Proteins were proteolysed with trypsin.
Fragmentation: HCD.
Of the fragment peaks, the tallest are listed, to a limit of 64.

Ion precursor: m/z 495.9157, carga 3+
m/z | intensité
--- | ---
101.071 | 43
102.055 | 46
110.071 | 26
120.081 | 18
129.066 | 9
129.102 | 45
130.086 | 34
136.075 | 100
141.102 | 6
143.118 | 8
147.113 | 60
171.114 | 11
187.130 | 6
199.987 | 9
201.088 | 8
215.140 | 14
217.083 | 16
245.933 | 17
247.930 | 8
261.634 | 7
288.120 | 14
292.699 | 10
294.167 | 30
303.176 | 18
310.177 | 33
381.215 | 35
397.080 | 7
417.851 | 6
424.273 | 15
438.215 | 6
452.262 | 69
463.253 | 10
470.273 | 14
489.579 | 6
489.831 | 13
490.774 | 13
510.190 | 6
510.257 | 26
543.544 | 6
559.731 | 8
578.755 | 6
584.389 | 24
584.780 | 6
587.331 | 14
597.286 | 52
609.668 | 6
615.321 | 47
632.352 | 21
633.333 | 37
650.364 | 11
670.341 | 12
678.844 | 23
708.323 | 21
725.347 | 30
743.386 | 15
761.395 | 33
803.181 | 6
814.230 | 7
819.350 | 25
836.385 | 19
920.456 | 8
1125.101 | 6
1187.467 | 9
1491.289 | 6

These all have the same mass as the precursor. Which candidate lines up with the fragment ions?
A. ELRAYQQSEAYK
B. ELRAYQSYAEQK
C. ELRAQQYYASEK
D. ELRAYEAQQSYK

Pick A, ELRAYQQSEAYK. b and y ions matched: 10 for A, 6 for B, 4 for C and 5 for D.

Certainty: 0.99
Annotation: 147.113 (y1 +K) | 310.177 (y2 +Y) | 381.215 (y3 +A) | 510.257 (y4 +E) | 597.286 (y5 +S) | 725.347 (y6 +Q) | 678.844 (y11^2) | 470.273 (b4) | 633.333 (b5 +Y) | 761.395 (b6 +Q) | 129.102 (y1-18) | 130.086 (y1-17) | 708.323 (y6-17) | 836.385 (y7-17) | 670.341 (y11-17^2) | 452.262 (b4-18) | 615.321 (b5-18) | 743.386 (b6-18) | 102.055 (a1) | 215.140 (a2) | 201.088 (int(EA)) | 217.083 (int(SE)) | 288.120 (int(SEA)) | 101.071 (Imm-Q) | 136.075 (Imm-Y)